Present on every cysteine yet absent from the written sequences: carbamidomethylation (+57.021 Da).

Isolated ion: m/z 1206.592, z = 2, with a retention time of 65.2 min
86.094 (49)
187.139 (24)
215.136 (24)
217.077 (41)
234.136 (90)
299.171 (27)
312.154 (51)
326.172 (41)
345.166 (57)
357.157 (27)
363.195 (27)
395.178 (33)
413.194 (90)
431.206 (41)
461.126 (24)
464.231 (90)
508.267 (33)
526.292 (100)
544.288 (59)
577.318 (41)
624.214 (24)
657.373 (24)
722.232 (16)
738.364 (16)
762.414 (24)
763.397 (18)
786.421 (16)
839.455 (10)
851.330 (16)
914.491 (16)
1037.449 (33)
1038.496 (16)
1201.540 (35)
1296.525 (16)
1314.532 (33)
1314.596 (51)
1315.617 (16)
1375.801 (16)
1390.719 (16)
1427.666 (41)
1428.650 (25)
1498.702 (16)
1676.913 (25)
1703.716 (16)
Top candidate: DTITLLEQAINYCDNAITESK
How sure: possible
Could also be: DTLTLLEQAINYCDNAITESK - possible
Mass alone cannot separate the I and L versions.
Observed mass: 2411.169 Da
Marked peaks (first sequence): 234.14 is y2, 363.20 is y3, 464.23 is y4, 577.32 is y5, 762.41 is y7, 1037.45 is y9, 1314.53 is y11, 1427.67 is y12, 1498.70 is y13, 217.08 is b2, 431.21 is b4, 544.29 is b5, 657.37 is b6, 786.42 is b7, 914.49 is b8, 345.17 is y3-H2O, 1296.53 is y11-H2O, 312.15 is b3-H2O, 413.19 is b4-H2O, 526.29 is b5-H2O, 187.14 is int. TI-CO, 215.14 is int. TI, 299.17 is int. AIN, 86.09 is imm(L/I), 1428.65 is y12 13C

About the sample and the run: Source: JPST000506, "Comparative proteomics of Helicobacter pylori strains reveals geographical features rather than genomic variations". Sample conditions: organism: Helicobacter pylori. Peptides were produced with trypsin as the protease.